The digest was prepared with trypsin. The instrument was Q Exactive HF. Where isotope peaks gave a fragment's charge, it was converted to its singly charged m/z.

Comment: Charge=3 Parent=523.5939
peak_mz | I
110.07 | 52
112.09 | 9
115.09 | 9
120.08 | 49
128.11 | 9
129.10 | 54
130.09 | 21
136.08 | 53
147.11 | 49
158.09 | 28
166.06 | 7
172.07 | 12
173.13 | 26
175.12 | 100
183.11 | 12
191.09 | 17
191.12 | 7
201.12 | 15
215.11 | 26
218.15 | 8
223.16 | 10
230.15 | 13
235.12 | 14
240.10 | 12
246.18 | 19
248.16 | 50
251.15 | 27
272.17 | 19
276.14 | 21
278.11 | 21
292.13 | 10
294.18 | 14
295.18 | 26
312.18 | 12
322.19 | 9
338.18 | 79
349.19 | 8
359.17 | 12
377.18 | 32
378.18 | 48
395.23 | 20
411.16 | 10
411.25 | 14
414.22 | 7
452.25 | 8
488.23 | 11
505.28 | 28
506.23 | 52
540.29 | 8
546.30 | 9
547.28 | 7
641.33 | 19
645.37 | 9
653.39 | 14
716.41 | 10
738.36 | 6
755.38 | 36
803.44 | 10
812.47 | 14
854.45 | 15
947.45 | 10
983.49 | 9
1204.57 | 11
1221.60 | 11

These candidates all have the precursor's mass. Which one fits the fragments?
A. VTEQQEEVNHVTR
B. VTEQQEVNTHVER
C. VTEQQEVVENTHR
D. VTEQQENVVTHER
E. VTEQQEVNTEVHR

E. b and y ions matched: 4 for A, 7 for B, 6 for C, 5 for D and 9 for E.

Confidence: 0.99
Peak annotations: immonium H = 110.07 | immonium R-NH3 = 112.09 | y1-NH3 = 158.09 | a2 = 173.13 | y1 = 175.12 | b2-H2O = 183.11 | b2 = 201.12 | y2 = 312.18 | y3 = 411.25 | y4 = 540.29 | y5 = 641.33 | y6-NH3 = 738.36 | y6 = 755.38 | y7 = 854.45 | y8 = 983.49 | y10-H2O = 1221.60